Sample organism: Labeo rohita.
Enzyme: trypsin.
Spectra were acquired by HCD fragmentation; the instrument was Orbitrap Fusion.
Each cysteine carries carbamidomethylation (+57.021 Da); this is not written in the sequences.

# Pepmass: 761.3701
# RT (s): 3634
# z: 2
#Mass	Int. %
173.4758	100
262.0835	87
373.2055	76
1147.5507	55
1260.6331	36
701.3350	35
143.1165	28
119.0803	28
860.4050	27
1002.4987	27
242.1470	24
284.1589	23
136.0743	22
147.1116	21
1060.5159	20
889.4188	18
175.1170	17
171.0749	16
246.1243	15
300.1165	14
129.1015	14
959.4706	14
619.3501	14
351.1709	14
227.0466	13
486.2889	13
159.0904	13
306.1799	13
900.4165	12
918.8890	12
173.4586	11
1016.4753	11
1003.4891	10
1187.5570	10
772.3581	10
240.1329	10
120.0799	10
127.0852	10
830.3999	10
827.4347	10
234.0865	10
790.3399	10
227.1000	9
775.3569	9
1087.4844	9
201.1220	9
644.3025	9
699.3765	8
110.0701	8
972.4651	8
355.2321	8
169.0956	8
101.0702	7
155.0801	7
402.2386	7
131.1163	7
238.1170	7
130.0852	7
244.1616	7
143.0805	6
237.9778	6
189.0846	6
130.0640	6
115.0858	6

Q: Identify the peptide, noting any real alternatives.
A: {"TCISTVVCDIPEK": 0.99}

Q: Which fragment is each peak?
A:
mz,ion
129.1015,y1-H2O
130.0852,y1-NH3
147.1116,y1
234.0865,a2
262.0835,b2
373.2055,y3
486.2889,y4
644.3025,b6-H2O
860.4050,y7
959.4706,y8
1060.5159,y9
1147.5507,y10
1260.6331,y11

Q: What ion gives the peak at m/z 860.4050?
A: At m/z 860.4050 the ion is y7, which denotes the last 7 residues (VCDIPEK), charge 1+.

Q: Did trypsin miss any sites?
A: None present.